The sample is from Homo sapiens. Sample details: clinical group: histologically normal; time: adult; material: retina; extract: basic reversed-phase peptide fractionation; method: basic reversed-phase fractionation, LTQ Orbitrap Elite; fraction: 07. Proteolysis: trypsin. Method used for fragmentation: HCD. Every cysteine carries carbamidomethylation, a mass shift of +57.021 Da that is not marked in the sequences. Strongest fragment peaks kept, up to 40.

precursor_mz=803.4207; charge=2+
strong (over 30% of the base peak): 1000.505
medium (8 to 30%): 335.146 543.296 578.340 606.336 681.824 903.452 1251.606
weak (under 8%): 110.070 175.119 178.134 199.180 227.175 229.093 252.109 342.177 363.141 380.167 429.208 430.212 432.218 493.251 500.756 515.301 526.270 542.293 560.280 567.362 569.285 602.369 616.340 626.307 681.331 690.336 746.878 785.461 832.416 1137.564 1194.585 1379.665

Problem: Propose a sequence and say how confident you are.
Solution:
1. LLQGGHPASEAIQER [0.99]

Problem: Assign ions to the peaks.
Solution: 1000.505 = y9; 578.340 = a6; 1251.606 = y12; 606.336 = b6; 681.824 = y13-NH3(2+); 903.452 = y8; 175.119 = y1; 832.416 = y7; 690.336 = y13(2+); 681.331 = y13-H2O(2+); 199.180 = a2; 746.878 = y14(2+); 616.340 = y5; 1137.564 = y10; 626.307 = y12(2+); 569.285 = y10(2+); 1194.585 = y11; 110.070 = imm H; 1379.665 = y13; 252.109 = int GGH; 560.280 = y10-H2O(2+); 500.756 = y9(2+); 432.218 = y3; 380.167 = int QGGH; 227.175 = b2

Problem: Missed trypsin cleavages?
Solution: The peptide contains none.

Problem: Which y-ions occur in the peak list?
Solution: y1, y3, y5, y7, y8, y9, y10, y11, y12, y13 and y14.